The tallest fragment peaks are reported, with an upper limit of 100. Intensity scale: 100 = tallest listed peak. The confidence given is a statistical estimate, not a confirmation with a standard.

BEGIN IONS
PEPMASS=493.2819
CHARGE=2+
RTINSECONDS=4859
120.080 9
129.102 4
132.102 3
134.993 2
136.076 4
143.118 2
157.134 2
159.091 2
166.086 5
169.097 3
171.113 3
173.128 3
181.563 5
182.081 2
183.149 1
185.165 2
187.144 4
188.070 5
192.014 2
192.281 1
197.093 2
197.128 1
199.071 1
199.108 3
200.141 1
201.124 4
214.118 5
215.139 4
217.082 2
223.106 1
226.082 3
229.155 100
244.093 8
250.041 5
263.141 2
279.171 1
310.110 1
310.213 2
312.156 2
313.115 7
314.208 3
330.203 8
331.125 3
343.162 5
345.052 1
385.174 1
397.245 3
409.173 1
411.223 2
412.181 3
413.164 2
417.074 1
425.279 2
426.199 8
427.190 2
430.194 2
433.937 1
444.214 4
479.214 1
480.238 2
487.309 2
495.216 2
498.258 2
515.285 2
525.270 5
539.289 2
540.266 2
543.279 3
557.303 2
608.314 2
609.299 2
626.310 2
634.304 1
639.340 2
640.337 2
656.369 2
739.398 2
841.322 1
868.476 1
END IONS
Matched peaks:
m/z 132.102: y1
m/z 229.155: y2
m/z 330.203: y3
m/z 214.118: b2
m/z 343.162: b3
m/z 430.194: b4
m/z 543.279: b5
m/z 656.369: b6
m/z 425.279: y4-H2O
m/z 868.476: y8-H2O
m/z 197.093: b2-NH3
m/z 412.181: b4-H2O
m/z 413.164: b4-NH3
m/z 525.270: b5-H2O
m/z 639.340: b6-NH3
m/z 739.398: b7-H2O
m/z 515.285: a5
m/z 171.113: internal-TP-CO
m/z 173.128: internal-SL-CO
m/z 187.144: internal-LT-CO
m/z 197.128: internal-LT-H2O
m/z 199.071: internal-ES-H2O
m/z 199.108: internal-TP
m/z 201.124: internal-SL
m/z 215.139: internal-LT
m/z 217.082: internal-ES
m/z 226.082: internal-NE-H2O
m/z 244.093: internal-NE
m/z 313.115: internal-NES-H2O
m/z 314.208: internal-SLL
m/z 331.125: internal-NES
Proposed peptide: VNESLLTPL
Estimated confidence: 0.99
Elemental formula: C44H76N10O15; Calculated monoisotopic mass: 984.5492 Da; Precursor error: +0.1 ppm; Observed mass: 984.549 Da; Residues whose order the peaks leave open: V1-N2

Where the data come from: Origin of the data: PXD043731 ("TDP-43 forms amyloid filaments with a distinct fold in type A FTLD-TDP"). organism=Homo sapiens. The protein sample was treated with chymotrypsin for digestion. Mass spectrometer: Orbitrap Eclipse. Fragmentation method: HCD.